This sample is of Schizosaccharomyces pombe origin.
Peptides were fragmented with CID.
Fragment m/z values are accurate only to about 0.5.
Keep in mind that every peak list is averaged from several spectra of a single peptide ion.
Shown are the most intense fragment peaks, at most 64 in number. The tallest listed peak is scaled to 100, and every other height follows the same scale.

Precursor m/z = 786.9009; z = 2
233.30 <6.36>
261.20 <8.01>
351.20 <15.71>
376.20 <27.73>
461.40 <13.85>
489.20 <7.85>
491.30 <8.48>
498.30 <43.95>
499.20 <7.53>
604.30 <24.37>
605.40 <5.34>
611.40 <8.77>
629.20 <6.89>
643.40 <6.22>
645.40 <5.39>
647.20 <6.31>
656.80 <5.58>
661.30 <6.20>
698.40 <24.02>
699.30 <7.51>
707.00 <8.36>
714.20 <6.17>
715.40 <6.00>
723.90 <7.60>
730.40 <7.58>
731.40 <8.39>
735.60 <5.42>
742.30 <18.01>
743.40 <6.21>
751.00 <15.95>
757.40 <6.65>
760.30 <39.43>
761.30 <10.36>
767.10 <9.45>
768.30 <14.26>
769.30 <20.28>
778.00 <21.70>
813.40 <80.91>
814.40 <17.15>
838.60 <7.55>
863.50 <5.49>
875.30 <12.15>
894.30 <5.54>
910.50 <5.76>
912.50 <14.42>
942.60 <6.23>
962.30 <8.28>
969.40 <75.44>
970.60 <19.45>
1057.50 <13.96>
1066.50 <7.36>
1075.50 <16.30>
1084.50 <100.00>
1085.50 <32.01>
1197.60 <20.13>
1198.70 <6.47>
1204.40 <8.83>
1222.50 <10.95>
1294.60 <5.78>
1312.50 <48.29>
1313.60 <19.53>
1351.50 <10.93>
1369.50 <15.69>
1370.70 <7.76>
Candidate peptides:
- LFDIDGVDSIFFGK - 0.99
Chemical formula: C75H109N15O22 | Protein match: NifU-like protein C1709.19c (SPBC1709.19c, Q9UUB8) | Location: 89-102
Fragment assignments: a2 233.30 | b2 261.20 | y3 351.20 | b3 376.20 | b4 489.20 | y4 498.30 | y4 M+1 499.20 | b5 604.30 | b5 M+1 605.40 | y5 611.40 | b6-H2O 643.40 | y12++ 656.80 | b6 661.30 | y6 698.40 | y6 M+1 699.30 | y13++ 730.40 | b7-H2O 742.30 | b7-H2O M+1 743.40 | b7 760.30 | b7 M+1 761.30 | p-H2O++ 778.00 | y7 813.40 | y7 M+1 814.40 | b8 875.30 | y8 912.50 | b9 962.30 | y9 969.40 | y9 M+1 970.60 | b10-H2O 1057.50 | y10-H2O 1066.50 | b10 1075.50 | y10 1084.50 | y10 M+1 1085.50 | y11 1197.60 | y11 M+1 1198.70 | b11 1222.50 | y12-H2O 1294.60 | y12 1312.50 | y12 M+1 1313.60